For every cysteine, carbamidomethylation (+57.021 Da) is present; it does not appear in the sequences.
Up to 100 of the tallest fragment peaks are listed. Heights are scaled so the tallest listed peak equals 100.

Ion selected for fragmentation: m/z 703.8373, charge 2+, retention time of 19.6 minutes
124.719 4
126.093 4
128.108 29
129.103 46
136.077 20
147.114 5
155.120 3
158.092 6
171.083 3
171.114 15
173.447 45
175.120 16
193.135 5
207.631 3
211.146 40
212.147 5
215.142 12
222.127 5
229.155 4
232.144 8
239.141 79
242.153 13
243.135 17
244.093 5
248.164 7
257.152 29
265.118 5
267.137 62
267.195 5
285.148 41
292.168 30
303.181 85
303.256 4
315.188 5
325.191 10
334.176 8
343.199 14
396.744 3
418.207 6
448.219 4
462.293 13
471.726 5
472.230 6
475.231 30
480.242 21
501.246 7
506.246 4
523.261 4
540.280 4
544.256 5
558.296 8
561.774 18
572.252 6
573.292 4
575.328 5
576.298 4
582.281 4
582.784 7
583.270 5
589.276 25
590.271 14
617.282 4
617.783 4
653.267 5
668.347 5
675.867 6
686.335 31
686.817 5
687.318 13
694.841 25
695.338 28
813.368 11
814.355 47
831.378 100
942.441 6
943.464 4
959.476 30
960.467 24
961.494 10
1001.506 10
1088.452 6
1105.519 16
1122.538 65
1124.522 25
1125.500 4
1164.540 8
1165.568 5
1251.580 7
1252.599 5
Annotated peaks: -
First choice: no peptide assigned

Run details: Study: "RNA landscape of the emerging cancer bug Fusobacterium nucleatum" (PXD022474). The specimen is from Fusobacterium nucleatum subsp. nucleatum ATCC 23726. Proteins alkylated, acetone precipitated and trypsin digested; peptides desalted and analysed by nano LC-MS/MS on an Orbitrap Fusion with PicoView ion source. Recorded for this sample: strain: ATCC 23726. Enzyme: trypsin. Instrument: Orbitrap Fusion (fragmentation by HCD).